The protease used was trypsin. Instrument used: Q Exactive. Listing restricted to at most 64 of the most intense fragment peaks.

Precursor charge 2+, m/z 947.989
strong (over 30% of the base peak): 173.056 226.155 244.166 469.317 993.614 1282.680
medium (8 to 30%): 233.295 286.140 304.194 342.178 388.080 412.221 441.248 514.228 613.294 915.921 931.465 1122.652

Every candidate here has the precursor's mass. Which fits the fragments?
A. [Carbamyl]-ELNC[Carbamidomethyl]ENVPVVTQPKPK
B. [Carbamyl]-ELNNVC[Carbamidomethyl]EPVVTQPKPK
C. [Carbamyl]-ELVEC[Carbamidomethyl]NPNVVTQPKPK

Pick B, [Carbamyl]-ELNNVC[Carbamidomethyl]EPVVTQPKPK. A count of matched b and y ions gives 5 for A, 9 for B and 4 for C.

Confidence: very likely, 90%
Fragment annotation: b1 (173.06) | y2-H2O (226.16) | y2 (244.17) | b2 (286.14) | internal-LNN (342.18) | internal-LNNV (441.25) | y4 (469.32) | b4 (514.23) | b5 (613.29) | y9 (993.61) | y10 (1122.65) | y11 (1282.68)